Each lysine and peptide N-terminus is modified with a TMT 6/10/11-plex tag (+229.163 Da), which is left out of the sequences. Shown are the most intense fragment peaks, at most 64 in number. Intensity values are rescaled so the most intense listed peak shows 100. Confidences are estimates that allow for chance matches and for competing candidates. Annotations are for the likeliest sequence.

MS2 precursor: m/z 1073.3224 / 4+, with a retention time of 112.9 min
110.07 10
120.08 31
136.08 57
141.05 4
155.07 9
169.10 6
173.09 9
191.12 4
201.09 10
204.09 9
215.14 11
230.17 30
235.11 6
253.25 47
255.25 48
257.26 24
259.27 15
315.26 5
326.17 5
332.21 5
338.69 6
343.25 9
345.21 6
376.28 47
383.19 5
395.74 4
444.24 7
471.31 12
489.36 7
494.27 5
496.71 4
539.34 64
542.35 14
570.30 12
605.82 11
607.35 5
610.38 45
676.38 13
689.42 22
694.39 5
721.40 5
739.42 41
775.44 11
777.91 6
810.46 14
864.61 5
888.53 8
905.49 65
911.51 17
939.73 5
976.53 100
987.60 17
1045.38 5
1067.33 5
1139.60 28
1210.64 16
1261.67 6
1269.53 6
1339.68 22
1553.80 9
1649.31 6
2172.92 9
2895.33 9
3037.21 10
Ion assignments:
- y1 +K, 376.28
- y2 +Y, 539.34
- y3 +A, 610.38
- y4 +E, 739.42
- y5 +A, 810.46
- y6 +T, 911.51
- b1 +L, 343.25
- b2 +Q, 471.31
- b3 +A, 542.35
- b4 +F, 689.42
- b6 +TD, 905.49
- b7 +A, 976.53
- b8 +Y, 1139.60
- b9 +A, 1210.64
- b10 +E, 1339.68
- b12 +LT, 1553.80
- y4-H2O, 721.40
- a1, 315.26
- int(PA), 169.10
- int(TA), 173.09
- int(AE), 201.09
- int(LT), 215.14
- int(AY), 235.11
- imm. H, 110.07
- imm. F, 120.08
- imm. Y, 136.08
- whole tag, 230.17
Proposed peptide: LQAFTDAYAELTPALSGLHVLVETYFADLTAEAYK
Conf.: firm, 98%
Alternatives: none in contention
Modifications: only the fixed ones
Matched intensity: 66%
Bonds covered: 16 of 34
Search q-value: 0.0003
Protein: Putative vitamin B-12-independent methionine synthase (A1Z263)
Residues: 106-140
Precursor neutral mass: 4289.260 Da
Order not shown by the fragments: T5-D6, L11-T12, P13-L29

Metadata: Sample from Lathyrus oleraceus subsp. oleraceus. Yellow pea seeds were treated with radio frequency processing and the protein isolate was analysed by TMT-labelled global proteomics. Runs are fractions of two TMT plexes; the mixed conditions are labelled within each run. Sample conditions: material: seed protein isolate. The proteins were cleaved with trypsin. The instrument in this experiment was Q Exactive.